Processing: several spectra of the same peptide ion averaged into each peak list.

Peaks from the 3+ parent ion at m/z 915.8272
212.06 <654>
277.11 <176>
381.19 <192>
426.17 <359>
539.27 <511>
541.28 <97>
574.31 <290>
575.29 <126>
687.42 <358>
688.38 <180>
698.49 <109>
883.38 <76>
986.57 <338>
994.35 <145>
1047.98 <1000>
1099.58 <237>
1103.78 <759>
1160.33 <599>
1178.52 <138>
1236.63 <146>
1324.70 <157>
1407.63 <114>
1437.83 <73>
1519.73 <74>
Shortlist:
  NPTILLPN(deam)QSDDISHLALDIGGSLIK	weak, 55%
  NPTILLPNQ(deam)SDDISHLALDIGGSLIK	very weak, 30%
The peaks do not settle the modification site.
Peaks accounted for (first sequence):
* 212.06 = b(2)
* 426.17 = b(4)
* 539.27 = b(5)
* 541.28 = y(11)-18^2
* 574.31 = y(6)
* 575.29 = y(6) M+1
* 687.42 = y(7)
* 688.38 = y(7) M+1
* 986.57 = y(10)
* 1047.98 = y(20)^2
* 1099.58 = y(11)
* 1103.78 = y(21)^2
* 1160.33 = y(22)^2
* 1178.52 = b(23)-17^2 or b(23)-18^2
* 1236.63 = y(12)

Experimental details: The biological source of the sample is Zea mays. Fragmentation mode: HCD. Fragments were measured at unit resolution, so match them within 0.5 m/z.